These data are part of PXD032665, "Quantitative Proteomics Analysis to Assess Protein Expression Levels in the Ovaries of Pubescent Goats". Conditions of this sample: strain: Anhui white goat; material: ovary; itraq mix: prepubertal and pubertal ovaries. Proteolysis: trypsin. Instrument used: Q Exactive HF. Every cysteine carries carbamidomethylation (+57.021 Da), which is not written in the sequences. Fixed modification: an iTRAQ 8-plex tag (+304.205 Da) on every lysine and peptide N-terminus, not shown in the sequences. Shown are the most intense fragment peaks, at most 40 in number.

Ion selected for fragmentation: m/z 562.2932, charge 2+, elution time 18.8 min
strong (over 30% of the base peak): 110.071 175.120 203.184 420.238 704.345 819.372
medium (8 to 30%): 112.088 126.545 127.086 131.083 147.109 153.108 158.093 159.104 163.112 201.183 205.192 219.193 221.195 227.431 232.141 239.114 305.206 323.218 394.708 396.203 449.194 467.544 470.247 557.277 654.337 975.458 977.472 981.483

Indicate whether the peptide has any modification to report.
No, there is none to report.

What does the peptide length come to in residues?
Residue count: 7.

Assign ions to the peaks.
175.120 [y1]; 232.141 [y2]; 470.247 [y4]; 557.277 [y5]; 704.345 [y6]; 420.238 [b1]; 654.337 [b3]; 396.203 [b4++]; 158.093 [y1-NH3]; 239.114 [internal-HT]; 110.071 [H immonium]; 112.088 [R-NH3 immonium]

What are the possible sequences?
DFSHTGR - 0.99